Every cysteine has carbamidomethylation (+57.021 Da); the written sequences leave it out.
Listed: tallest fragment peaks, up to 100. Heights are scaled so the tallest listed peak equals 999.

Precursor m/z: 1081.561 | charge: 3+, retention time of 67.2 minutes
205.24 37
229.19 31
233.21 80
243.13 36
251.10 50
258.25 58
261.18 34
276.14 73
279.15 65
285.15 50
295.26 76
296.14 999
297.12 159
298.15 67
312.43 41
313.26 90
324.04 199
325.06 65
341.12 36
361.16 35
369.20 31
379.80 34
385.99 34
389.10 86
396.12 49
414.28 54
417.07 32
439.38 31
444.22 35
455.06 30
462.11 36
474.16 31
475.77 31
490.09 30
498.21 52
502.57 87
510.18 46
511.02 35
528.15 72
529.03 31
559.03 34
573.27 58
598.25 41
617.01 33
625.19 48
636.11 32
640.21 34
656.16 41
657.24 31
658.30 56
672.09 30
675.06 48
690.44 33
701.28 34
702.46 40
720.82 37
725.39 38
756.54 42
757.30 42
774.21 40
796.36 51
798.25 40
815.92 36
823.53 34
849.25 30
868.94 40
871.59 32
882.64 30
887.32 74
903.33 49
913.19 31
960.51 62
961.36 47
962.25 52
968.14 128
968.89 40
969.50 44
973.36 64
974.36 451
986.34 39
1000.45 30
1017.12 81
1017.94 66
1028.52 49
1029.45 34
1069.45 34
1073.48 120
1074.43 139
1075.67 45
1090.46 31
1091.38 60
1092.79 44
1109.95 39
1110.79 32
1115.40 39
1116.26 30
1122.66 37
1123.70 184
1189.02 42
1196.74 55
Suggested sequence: CYPSQTNFVLIDFKRPADELFQALLEK, confident
Elemental formula: C149H228N36O43S
Calculated mass: 3241.6482 Da
Cleavages seen: 7 of 26
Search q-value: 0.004
From protein: Histidinol-phosphate aminotransferase (hisC, P17731)
Taxon: Bacillus subtilis
Fragment assignments: 276.14 [y2] | 389.10 [y3] | 502.57 [y4] | 573.27 [y5] | 1017.12 [y17²⁺] | 324.04 [b2] | 636.11 [b5] | 296.14 [a2] | 1073.48 [y18²⁺ or y9-NH3]

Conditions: Species of origin: Bacillus subtilis subsp. subtilis NCIB 3610 = ATCC 6051 = DSM 10. Experimental condition: strain: NCIB 3610; material: pellicle biofilm cells; time: 32 h. Peptides were produced with trypsin as the protease. Spectra were acquired by HCD fragmentation. MS2 resolution: low (0.5 m/z tolerance).